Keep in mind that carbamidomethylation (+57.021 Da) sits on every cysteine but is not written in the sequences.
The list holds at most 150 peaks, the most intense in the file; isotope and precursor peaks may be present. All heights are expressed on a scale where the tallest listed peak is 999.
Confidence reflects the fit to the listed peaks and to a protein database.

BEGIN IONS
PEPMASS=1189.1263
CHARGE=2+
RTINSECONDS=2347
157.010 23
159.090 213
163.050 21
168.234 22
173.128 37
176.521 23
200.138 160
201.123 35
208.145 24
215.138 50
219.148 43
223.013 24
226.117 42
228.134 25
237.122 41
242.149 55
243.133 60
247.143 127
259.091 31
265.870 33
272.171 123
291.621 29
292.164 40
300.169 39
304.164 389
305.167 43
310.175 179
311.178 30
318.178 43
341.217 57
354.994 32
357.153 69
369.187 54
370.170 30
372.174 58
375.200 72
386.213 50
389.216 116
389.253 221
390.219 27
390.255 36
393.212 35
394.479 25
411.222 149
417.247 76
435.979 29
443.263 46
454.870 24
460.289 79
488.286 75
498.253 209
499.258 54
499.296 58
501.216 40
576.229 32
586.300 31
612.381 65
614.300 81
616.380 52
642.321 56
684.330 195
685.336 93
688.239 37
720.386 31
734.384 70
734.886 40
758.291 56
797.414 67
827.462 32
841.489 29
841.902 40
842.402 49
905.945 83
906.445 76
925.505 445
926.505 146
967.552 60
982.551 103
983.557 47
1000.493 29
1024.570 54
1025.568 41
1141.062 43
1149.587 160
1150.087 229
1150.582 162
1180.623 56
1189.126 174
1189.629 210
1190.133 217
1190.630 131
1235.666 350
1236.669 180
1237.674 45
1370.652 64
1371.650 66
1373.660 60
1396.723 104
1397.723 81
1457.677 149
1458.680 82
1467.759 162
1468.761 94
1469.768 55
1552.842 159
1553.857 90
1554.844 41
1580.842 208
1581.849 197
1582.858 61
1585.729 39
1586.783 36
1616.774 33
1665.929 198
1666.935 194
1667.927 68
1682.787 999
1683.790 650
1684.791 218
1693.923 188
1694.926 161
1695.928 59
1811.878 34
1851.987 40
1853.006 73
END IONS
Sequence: LEEELIVRPTSEAIIWSTYK
P(correct): 0.99
Elemental formula: C109H173N25O34; Share of listed intensity explained: 37%; Backbone bonds with an ion: 12 of 19; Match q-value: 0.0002; Taxon: Flavobacterium johnsoniae; Residues whose order the peaks leave open: L1-E2, I6-R8, P9-E12, Y19-K20
Peak assignments: 310.175 y2, 411.222 y3, 498.253 y4, 684.330 y5, 797.414 y6, 243.133 b2, 372.174 b3, 501.216 b4, 614.300 b5, 982.551 b8, 1396.723 b12, 1467.759 b13, 734.384 b13++, 1580.842 b14, 1693.923 b15, 292.164 y2-H2O, 393.212 y3-H2O, 215.138 a2, 1552.842 a14, 1665.929 a15, 1180.623 precursor-NH3++, 1189.126 precursor++, 159.090 W immonium, 311.178 y2 isotope, 499.258 y4 isotope, 685.336 y5 isotope, 734.886 b13++ isotope, 983.557 b8 isotope, 1189.629 precursor++ isotope, 1190.133 precursor++ 2nd isotope, 1190.630 precursor++ 3rd isotope, 1397.723 b12 isotope, 1468.761 b13 isotope, 1469.768 b13 2nd isotope, 1553.857 a14 isotope, 1581.849 b14 isotope, 1582.858 b14 2nd isotope, 1666.935 a15 isotope, 1667.927 a15 2nd isotope, 1694.926 b15 isotope, 1695.928 b15 2nd isotope

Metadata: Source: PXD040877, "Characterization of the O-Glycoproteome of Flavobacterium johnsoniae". Material from Flavobacterium johnsoniae UW101 was analysed. The sample: strain: UW101; material: soluble fraction; extract: SDS-PAGE gel bands, trypsin digest. The sample was digested using trypsin. For these measurements the instrument was Orbitrap Fusion Lumos.